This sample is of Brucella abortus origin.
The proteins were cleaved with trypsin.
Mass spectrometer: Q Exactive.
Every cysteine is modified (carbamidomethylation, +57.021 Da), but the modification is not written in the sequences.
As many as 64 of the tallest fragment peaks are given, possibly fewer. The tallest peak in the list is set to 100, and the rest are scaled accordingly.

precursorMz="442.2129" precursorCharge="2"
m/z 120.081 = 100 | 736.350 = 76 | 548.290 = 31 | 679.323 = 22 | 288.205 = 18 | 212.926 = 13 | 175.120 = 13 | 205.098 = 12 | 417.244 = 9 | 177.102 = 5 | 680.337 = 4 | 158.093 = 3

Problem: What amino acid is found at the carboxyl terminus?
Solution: Arginine [R].

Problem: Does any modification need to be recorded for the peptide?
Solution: None to report.

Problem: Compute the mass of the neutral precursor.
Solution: Multiplying (m/z − 1.00728) by 2 gives a neutral mass of 882.411 Da.

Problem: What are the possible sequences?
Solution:
- FGMMELR (almost certain, 99%)

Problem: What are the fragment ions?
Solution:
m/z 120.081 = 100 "immonium F" | 736.350 = 76 "y6+" | 548.290 = 31 "y4+" | 679.323 = 22 "y5+" | 288.205 = 18 "y2+" | 212.926 = 13 "?" | 175.120 = 13 "y1+" | 205.098 = 12 "b2+" | 417.244 = 9 "y3+" | 177.102 = 5 "a2+" | 680.337 = 4 "?" | 158.093 = 3 "y1-NH3+"

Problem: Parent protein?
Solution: Cold-shock family protein (BruAb1_1268, Q57CM8), residues 154 to 160.

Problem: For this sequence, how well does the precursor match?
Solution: The m/z calculates to 442.2119, so the error is +2.3 ppm.

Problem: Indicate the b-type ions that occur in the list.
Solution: b2.